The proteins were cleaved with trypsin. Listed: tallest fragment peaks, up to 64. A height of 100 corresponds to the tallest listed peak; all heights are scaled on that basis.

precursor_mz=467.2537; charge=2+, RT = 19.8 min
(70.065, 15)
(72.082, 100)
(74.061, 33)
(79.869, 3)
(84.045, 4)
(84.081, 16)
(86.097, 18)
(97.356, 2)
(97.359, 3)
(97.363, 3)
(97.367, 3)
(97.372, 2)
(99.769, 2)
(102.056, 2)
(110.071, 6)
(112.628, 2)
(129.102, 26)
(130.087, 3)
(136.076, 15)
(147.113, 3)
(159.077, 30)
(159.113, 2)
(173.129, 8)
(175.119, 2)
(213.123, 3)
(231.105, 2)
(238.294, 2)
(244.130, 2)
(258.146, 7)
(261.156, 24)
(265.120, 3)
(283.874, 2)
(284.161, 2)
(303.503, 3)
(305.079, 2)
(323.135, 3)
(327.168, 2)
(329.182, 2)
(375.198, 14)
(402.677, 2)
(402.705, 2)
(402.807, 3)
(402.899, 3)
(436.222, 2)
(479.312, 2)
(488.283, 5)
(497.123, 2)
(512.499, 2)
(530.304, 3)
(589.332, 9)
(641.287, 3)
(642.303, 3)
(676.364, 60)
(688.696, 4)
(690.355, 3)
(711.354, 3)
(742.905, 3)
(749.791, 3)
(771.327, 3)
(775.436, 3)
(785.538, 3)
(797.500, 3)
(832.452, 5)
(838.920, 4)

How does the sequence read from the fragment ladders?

A precursor at m/z 467.2537 with charge 2+ means a neutral mass of 932.493 Da.

y ladder (C-terminus first), start = water + proton (19.018):
y1 147.113: +128.095 = K
y2 261.156: +114.043 = N
y3 375.198: +114.042 = N
y4 488.283: +113.085 = L/I
y5 589.332: +101.049 = T
y6 676.364: +87.032 = S
y7 775.436: +99.072 = V
y8 832.452: +57.016 = G
Last y -> MH+ (whole peptide): 101.05 = T

b series, N-terminal end first, starting from the mass of a proton (1.007):
b2 159.077: +158.070 = a gap (could be A + S, or G + T, in either order)
b3 258.146: +99.069 = V

TGVSTLNNK, calculated mass 932.493 Da, is the peptide that was matched. The masses do not tell L from I, so that choice is not read from the ladders.

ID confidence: 99%
Peaks accounted for: {"147.113": "y1+", "261.156": "y2+", "375.198": "y3+", "488.283": "y4+", "589.332": "y5+", "676.364": "y6+", "775.436": "y7+", "832.452": "y8+", "159.077": "b2+", "258.146": "b3+", "129.102": "y1-H2O+", "130.087": "y1-NH3+", "244.130": "y2-NH3+", "327.168": "b4-H2O+", "74.061": "a1+", "329.182": "int. TLN", "72.082": "Imm-V", "84.081": "Imm-K-NH3", "86.097": "Imm-L/I"}